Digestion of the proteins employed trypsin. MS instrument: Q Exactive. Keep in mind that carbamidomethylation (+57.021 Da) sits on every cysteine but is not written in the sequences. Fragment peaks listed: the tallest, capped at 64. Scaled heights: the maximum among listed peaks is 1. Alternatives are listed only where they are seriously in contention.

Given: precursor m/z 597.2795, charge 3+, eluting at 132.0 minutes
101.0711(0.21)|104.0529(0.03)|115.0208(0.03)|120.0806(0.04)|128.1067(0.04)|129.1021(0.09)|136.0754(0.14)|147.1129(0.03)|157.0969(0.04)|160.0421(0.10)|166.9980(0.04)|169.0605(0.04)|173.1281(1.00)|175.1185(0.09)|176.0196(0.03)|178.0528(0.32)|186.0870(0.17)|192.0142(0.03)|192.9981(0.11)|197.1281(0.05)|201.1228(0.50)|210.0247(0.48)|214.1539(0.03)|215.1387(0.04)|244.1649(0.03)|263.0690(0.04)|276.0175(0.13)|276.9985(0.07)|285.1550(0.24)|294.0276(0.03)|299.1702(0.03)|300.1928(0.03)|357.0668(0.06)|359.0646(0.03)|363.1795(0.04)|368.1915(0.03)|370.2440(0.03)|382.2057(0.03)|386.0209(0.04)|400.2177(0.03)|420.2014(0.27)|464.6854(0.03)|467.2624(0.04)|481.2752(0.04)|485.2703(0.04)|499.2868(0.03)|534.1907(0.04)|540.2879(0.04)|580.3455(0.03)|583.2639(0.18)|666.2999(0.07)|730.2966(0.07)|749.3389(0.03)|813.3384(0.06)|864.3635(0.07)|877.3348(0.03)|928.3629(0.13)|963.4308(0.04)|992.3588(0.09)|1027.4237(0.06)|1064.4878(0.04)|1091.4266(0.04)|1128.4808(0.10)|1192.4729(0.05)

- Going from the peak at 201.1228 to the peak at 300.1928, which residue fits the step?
  Peak-to-peak difference 99.0700; matches valine (V), residue mass 99.0684.

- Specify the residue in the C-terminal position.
  R, arginine.

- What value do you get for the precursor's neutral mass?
  With 1.00728 as the proton mass, (m/z − 1.00728) × 3 = 1788.817 Da.

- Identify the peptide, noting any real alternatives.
  TVVGQITVDM[Oxidation]M[Oxidation]YGGMR (prob. 99%)

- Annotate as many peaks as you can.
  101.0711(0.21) [imm. Q]|104.0529(0.03) [imm. M]|115.0208(0.03) [unassigned]|120.0806(0.04) [unassigned]|128.1067(0.04) [unassigned]|129.1021(0.09) [int. VG-CO]|136.0754(0.14) [imm. Y]|147.1129(0.03) [unassigned]|157.0969(0.04) [int. VG]|160.0421(0.10) [unassigned]|166.9980(0.04) [unassigned]|169.0605(0.04) [unassigned]|173.1281(1.00) [a2]|175.1185(0.09) [y1]|176.0196(0.03) [unassigned]|178.0528(0.32) [unassigned]|186.0870(0.17) [int. GQ]|192.0142(0.03) [unassigned]|192.9981(0.11) [unassigned]|197.1281(0.05) [int. IT-H2O]|201.1228(0.50) [b2]|210.0247(0.48) [unassigned]|214.1539(0.03) [unassigned]|215.1387(0.04) [int. IT]|244.1649(0.03) [unassigned]|263.0690(0.04) [int. DM[Oxidation]]|276.0175(0.13) [unassigned]|276.9985(0.07) [unassigned]|285.1550(0.24) [int. VGQ]|294.0276(0.03) [unassigned]|299.1702(0.03) [int. GQI]|300.1928(0.03) [b3]|357.0668(0.06) [unassigned]|359.0646(0.03) [unassigned]|363.1795(0.04) [y3]|368.1915(0.03) [unassigned]|370.2440(0.03) [unassigned]|382.2057(0.03) [unassigned]|386.0209(0.04) [unassigned]|400.2177(0.03) [int. GQIT]|420.2014(0.27) [y4]|464.6854(0.03) [unassigned]|467.2624(0.04) [b5-H2O]|481.2752(0.04) [unassigned]|485.2703(0.04) [b5]|499.2868(0.03) [unassigned]|534.1907(0.04) [unassigned]|540.2879(0.04) [unassigned]|580.3455(0.03) [b6-H2O]|583.2639(0.18) [y5]|666.2999(0.07) [y6-CH4SO]|730.2966(0.07) [y6]|749.3389(0.03) [unassigned]|813.3384(0.06) [y7-CH4SO]|864.3635(0.07) [unassigned]|877.3348(0.03) [y7]|928.3629(0.13) [y8-CH4SO]|963.4308(0.04) [unassigned]|992.3588(0.09) [y8]|1027.4237(0.06) [y9-CH4SO]|1064.4878(0.04) [unassigned]|1091.4266(0.04) [y9]|1128.4808(0.10) [y10-CH4SO]|1192.4729(0.05) [y10]

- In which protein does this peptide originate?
  Citrate synthase, mitochondrial (CS, O75390, Homo sapiens), residues 58 to 73; it is shared, with other genes numbering 2.

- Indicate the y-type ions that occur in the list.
  y1, y3, y4, y5, y6, y7, y8, y9 and y10.

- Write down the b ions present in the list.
  b2, b3 and b5.